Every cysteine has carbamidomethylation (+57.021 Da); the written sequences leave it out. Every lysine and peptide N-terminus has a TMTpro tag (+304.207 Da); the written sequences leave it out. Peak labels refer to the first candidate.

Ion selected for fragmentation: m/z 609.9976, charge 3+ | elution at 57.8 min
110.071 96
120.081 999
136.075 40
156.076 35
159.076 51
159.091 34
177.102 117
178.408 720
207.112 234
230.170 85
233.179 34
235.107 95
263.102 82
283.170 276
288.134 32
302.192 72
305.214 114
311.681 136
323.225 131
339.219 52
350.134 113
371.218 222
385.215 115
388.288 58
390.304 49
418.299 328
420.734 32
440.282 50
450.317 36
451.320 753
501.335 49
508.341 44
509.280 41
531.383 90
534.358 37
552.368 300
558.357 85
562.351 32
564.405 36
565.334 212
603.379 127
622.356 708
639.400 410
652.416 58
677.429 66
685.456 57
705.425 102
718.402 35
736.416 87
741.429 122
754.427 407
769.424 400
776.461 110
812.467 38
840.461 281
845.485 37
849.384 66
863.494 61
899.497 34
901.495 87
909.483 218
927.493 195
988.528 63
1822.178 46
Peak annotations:
mz,ion
451.32,y1+
552.37,y2+
639.40,y3+
754.43,y4+
901.50,y5+
988.53,y6+
418.30,b1+
565.33,b2+
622.36,b3+
769.42,b4+
840.46,b5+
927.49,b6+
534.36,y2-H2O+
736.42,y4-H2O+
501.34,b2-CH4SO+
558.36,b3-CH4SO+
705.43,b4-CH4SO+
776.46,b5-CH4SO+
863.49,b6-CH4SO+
909.48,b6-H2O+
390.30,a1+
741.43,a4+
812.47,a5+
899.50,a6+
159.08,int(AS)
207.11,int(SF-CO)
235.11,int(SF)
263.10,int(FD)
350.13,int(SFD)
120.08,Imm-F
305.21,tag ion
Peptide candidates:
#1 LM[Oxidation]GFASFDSTK - secure
Calculated monoisotopic mass: 1826.9734 Da
Precursor mass error: -1.3 ppm
Matched intensity: 69%
Cleavages seen: 10 of 10
Source protein: U4/U6.U5 small nuclear ribonucleoprotein 27 kDa protein (SNRNP27, Q8WVK2)
Protein's organism: Homo sapiens
Measured neutral mass: 1826.971 Da
Stretches of unproven order: none

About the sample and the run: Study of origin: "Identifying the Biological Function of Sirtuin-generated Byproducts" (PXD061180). Species sampled: Homo sapiens. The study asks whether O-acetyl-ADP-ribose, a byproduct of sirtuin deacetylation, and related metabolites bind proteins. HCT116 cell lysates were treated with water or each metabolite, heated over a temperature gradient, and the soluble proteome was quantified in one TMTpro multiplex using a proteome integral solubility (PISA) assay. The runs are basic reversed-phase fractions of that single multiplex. Conditions of this sample: strain: HCT116; material: cell lysate; extract: soluble fraction after 48-58 °C heat gradient; multiplexed treatments: water control, O-acetyl-ADP-ribose, ADP-ribose, nicotinamide, NAD, AMP (1 mM each). Proteins were cut into peptides with trypsin. Tandem mass spectra were obtained on Orbitrap Fusion Lumos by means of HCD fragmentation.